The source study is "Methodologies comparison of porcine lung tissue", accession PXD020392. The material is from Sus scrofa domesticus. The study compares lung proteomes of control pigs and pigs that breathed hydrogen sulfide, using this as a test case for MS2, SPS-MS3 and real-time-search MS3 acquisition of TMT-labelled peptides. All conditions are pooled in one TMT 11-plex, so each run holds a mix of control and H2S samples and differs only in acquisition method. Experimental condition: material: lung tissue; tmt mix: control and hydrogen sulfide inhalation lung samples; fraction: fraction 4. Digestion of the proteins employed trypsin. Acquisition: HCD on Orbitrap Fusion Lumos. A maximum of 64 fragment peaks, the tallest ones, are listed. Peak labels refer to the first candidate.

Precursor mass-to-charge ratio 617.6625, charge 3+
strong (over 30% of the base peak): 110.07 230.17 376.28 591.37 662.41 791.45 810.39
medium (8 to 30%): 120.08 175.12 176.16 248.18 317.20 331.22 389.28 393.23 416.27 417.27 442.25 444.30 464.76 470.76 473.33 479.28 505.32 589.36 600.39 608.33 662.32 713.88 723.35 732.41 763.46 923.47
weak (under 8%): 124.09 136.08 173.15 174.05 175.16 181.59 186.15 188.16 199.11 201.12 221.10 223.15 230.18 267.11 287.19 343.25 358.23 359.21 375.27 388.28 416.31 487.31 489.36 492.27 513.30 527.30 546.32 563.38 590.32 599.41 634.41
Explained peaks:
- y1 +K[TMT6plex], 376.28
- y2 +C, 479.28
- y3 +E, 608.33
- y4 +D, 723.35
- y5 +S, 810.39
- y6 +I, 923.47
- b1 +[TMT6plex]-T, 331.22
- b2 +I, 444.30
- b3 +F, 591.37
- b4 +A, 662.41
- b5 +E, 791.45
- b6^2+ +H, 464.76
- y3-H2O, 590.32
- a2, 416.31
- a3, 563.38
- a4, 634.41
- a5, 763.46
- int IS, 201.12
- int EH, 267.11
- imm(H), 110.07
- imm(F), 120.08
- intact tag, 230.17
Possible sequences: {"[TMT6plex]-TIFAEHISDECK[TMT6plex]": "confident"}
Modified residues: a TMT 6/10/11-plex tag on the N-terminus and a TMT 6/10/11-plex tag on K12
Molecular formula: C76[13C]8H133N17[15N]2O25S
Error: +0.4 ppm
Explained intensity: 63%